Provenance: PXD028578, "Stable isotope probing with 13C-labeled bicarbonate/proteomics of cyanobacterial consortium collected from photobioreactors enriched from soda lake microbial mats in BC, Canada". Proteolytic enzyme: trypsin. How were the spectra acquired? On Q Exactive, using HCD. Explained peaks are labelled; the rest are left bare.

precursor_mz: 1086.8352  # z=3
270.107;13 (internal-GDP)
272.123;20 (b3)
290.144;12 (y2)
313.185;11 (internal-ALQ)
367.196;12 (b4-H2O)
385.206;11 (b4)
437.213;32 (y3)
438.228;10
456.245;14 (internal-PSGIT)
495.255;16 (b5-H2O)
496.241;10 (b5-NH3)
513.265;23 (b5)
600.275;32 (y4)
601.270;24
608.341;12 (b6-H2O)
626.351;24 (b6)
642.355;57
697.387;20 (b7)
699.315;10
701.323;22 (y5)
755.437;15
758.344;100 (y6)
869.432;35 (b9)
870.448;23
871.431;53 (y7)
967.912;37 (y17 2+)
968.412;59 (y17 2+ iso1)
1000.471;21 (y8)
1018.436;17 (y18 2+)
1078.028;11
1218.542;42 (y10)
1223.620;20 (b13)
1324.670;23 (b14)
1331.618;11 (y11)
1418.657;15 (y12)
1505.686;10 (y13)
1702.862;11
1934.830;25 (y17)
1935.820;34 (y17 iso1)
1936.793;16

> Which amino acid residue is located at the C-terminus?
Arginine [R].

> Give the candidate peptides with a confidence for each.
EAALQIAGDPSGITPGDC[Carbamidomethyl]SSLMSEIGTYFDR (secure)